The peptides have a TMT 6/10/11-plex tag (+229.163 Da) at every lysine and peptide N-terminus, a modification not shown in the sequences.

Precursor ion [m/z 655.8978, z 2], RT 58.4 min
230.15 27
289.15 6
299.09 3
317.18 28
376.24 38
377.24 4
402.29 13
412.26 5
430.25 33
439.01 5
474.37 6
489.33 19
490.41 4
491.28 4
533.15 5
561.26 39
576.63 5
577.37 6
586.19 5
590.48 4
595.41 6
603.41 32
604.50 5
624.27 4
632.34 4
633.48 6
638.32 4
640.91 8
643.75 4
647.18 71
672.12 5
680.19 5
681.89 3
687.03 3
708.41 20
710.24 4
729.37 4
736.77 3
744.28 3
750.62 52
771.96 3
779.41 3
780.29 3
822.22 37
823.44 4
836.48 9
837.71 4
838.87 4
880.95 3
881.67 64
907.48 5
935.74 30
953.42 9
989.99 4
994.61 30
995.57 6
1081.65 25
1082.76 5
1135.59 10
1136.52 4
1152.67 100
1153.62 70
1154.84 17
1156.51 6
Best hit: SIMFNLK, 60%; alternatively SLMFNLK, 40%
Precursor neutral mass: 1309.781 Da
Peaks accounted for under the best match: 289.15 = a1; 317.18 = b1; 376.24 = y1; 377.24 = y1 13C; 402.29 = a2; 412.26 = b2-H2O; 430.25 = b2; 489.33 = y2; 490.41 = y2 13C; 561.26 = b3; 603.41 = y3; 604.50 = y3 13C; 647.18 = precursor-H2O^2; 708.41 = b4; 750.62 = y4; 881.67 = y5; 907.48 = a6; 994.61 = y6; 995.57 = y6 13C

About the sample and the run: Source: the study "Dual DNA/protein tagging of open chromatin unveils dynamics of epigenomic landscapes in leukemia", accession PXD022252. The material is from Homo sapiens. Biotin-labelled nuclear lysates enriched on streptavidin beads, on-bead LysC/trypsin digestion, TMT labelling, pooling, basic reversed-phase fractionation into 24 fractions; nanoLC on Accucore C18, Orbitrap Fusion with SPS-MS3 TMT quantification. Conditions of this sample: material: nuclear lysate; extract: streptavidin enrichment of biotin-tagged chromatin proteins. Peptides were generated by digestion with trypsin. Run on LTQ Orbitrap, fragmented with CID. Fragment tolerance: 0.5 m/z.